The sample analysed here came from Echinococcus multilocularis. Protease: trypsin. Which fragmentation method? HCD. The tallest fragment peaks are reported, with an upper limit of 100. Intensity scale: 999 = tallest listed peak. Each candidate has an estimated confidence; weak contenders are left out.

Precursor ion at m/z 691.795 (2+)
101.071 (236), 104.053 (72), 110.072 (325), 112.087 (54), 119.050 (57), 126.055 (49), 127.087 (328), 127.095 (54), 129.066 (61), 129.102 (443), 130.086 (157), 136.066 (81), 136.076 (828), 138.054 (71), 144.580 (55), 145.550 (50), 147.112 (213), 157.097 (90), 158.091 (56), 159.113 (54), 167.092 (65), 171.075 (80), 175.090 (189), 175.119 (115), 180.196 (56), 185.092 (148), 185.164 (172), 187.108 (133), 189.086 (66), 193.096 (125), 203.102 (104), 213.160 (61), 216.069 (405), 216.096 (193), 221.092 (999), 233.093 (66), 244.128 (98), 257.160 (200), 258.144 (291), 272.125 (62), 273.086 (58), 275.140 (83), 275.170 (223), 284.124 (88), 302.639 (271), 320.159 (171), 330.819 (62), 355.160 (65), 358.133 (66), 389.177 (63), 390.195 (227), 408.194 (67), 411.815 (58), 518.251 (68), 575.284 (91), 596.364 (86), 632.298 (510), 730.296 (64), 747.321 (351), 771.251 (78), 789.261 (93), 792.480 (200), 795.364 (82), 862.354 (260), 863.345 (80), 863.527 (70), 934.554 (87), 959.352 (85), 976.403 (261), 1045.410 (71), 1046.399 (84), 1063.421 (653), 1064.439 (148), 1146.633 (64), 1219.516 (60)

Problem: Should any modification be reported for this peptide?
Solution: No, nothing to report.

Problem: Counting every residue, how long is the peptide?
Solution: The peptide has 13 residues.

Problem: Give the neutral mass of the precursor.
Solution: The expression (m/z − 1.00728) × 2 evaluates to 1381.575 Da.

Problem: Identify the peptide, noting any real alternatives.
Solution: YGVSNDDGGQDQK
Estimated confidence: 0.99
Not ruled out: nothing close

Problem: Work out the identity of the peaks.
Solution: 147.112 is y1; 275.170 is y2; 390.195 is y3; 518.251 is y4; 575.284 is y5; 632.298 is y6; 747.321 is y7; 862.354 is y8; 976.403 is y9; 1063.421 is y10; 1219.516 is y12; 221.092 is b2; 320.159 is b3; 129.102 is y1-H2O; 130.086 is y1-NH3; 257.160 is y2-H2O; 258.144 is y2-NH3; 730.296 is y7-NH3; 959.352 is y9-NH3; 1045.410 is y10-H2O; 1046.399 is y10-NH3; 389.177 is b4-H2O; 193.096 is a2; 157.097 is int. GV; 159.113 is int. VS-CO; 187.108 is int. VS; 244.128 is int. GVS; 358.133 is int. DGGQ; 101.071 is Q immonium; 136.076 is Y immonium